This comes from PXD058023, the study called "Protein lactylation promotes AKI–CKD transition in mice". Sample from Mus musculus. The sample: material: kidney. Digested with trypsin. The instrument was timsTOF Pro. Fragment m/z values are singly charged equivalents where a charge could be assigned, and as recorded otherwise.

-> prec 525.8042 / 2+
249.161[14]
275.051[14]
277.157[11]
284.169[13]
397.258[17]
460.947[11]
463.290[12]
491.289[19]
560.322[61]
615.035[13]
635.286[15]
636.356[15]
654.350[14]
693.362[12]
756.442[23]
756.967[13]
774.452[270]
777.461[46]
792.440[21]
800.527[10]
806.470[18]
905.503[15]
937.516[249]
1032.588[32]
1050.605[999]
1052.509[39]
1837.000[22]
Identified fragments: {"249.161": "a2+", "277.157": "b2+", "284.169": "y2+", "397.258": "y3+", "463.290": "a3+", "491.289": "b3+", "560.322": "y4+", "654.350": "b4+", "774.452": "y5+", "937.516": "y6+", "1050.605": "precursor+"}
Best candidate: IYK[+86.0368]YIHK
Confidence: 90%
PTMs: hydroxyisobutyrylation on K3
Error: +2.7 ppm
Bond coverage: 5 of 6
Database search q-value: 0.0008
Measured neutral mass: 1049.594 Da
Residues the ladder does not order: H6-K7